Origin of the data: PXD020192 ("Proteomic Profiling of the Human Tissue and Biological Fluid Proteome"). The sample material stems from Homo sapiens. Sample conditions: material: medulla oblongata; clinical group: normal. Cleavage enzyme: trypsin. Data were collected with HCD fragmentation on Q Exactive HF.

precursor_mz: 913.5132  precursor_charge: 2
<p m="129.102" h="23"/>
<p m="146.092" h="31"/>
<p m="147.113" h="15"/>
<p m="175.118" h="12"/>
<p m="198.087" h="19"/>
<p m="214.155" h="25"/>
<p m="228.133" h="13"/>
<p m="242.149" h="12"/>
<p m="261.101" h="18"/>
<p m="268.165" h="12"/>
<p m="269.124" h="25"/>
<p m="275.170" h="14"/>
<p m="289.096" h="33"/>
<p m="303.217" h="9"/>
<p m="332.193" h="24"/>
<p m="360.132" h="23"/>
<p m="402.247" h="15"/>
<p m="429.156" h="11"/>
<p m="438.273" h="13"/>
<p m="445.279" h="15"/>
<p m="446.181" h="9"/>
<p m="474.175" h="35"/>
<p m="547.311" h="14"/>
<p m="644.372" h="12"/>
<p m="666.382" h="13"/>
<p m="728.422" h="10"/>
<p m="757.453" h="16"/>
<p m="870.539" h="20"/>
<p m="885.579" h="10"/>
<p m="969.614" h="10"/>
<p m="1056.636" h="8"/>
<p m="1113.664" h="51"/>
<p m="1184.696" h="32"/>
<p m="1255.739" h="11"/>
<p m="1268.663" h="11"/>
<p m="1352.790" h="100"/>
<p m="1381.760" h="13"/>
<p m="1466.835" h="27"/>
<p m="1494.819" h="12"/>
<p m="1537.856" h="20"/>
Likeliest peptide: [+57.0215]-ALESPERPFLAILGGAK (speculative)
Observed mass: 1825.012 Da
Ion assignments: 129.10 (y1-H2O), 147.11 (y1), 214.16 (a2), 242.15 (b2), 275.17 (y3), 332.19 (y4), 445.28 (y5), 728.42 (y14(2+)), 1268.66 (b11), 1381.76 (b12), 1466.84 (a13), 1494.82 (b13)